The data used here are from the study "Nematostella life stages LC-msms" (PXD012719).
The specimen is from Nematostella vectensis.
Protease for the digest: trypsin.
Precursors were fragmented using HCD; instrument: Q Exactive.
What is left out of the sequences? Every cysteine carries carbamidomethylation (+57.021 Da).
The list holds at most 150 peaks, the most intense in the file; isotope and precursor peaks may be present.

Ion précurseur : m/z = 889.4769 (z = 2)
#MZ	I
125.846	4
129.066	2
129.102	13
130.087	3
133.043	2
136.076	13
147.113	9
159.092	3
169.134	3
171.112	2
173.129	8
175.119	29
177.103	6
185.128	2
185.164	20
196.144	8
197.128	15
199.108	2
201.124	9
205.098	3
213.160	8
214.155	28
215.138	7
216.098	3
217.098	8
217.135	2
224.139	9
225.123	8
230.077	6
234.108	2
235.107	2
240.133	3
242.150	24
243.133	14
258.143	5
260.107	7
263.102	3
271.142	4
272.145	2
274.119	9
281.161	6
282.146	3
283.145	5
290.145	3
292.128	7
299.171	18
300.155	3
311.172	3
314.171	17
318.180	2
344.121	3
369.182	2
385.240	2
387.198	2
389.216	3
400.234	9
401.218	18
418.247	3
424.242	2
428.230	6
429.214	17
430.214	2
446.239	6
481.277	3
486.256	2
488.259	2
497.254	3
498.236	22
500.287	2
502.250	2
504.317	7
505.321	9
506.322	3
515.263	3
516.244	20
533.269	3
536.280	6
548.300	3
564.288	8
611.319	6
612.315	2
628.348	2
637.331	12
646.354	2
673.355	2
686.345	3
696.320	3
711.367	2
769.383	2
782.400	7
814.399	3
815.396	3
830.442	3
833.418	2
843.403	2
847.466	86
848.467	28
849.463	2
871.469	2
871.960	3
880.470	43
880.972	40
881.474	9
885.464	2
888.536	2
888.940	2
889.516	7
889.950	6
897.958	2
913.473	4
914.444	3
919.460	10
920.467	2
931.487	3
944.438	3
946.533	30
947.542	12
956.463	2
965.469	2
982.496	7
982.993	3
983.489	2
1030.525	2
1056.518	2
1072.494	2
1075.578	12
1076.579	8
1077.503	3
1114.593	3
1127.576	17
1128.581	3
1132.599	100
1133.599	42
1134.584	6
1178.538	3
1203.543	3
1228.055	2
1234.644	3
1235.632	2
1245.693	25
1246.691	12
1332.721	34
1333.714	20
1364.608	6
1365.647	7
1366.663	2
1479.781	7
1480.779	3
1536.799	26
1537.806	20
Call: QLGFSIGEVPITFVDR
Confidence in the match: firm, 99%
Next best: n/a
Calculated monoisotopic mass: 1776.9410 Da
Precursor error: -1.0 ppm
Matched intensity: 68%
Bond coverage: 13 of 15
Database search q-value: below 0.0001
Taxon: Nematostella vectensis
Order taken from the database: Q1-L2, P10-I11
Peak annotations: internal-VP-CO at 169.134; internal-LG at 171.112; internal-SI-CO at 173.129; y1 at 175.119; internal-GF-CO at 177.103; internal-VP at 197.128; internal-SI at 201.124; internal-GF at 205.098; a2 at 214.155; internal-IT at 215.138; internal-FS-H2O at 217.098; b2-H2O at 224.139; b2-NH3 at 225.123; internal-FS at 235.107; internal-SIG-H2O at 240.133; b2 at 242.150; internal-SIG at 258.143; internal-GFS-H2O at 274.119; b3-H2O at 281.161; b3-NH3 at 282.146; y2 at 290.145; internal-GFS at 292.128; b3 at 299.171; internal-IGE at 300.155; internal-LGF at 318.180; y3 at 389.216; a4 at 418.247; b4-H2O at 428.230; b4-NH3 at 429.214; b4-NH3 13C at 430.214; b4 at 446.239; b5-H2O at 515.263; b5-NH3 at 516.244; b5 at 533.269; y4 at 536.280; b6-H2O at 628.348; y5 at 637.331; b6 at 646.354; internal-PITFVD at 673.355; b7-NH3 at 686.345; b8-H2O at 814.399; b8-H2O 13C at 815.396; y7-NH3 at 830.442; y7 at 847.466; y7 13C at 848.467; precursor-H2O²⁺ at 880.470; precursor-H2O²⁺ 13C at 880.972; precursor-H2O²⁺ 13C2 at 881.474; b9-H2O at 913.473; b9 at 931.487; y8 at 946.533; y8 13C at 947.542; y9 at 1075.578; y9 13C at 1076.579; y10-H2O at 1114.593; y10 at 1132.599; y10 13C at 1133.599; y11 at 1245.693; y11 13C at 1246.691; y12 at 1332.721; y12 13C at 1333.714; y13 at 1479.781; y13 13C at 1480.779; y14 at 1536.799; y14 13C at 1537.806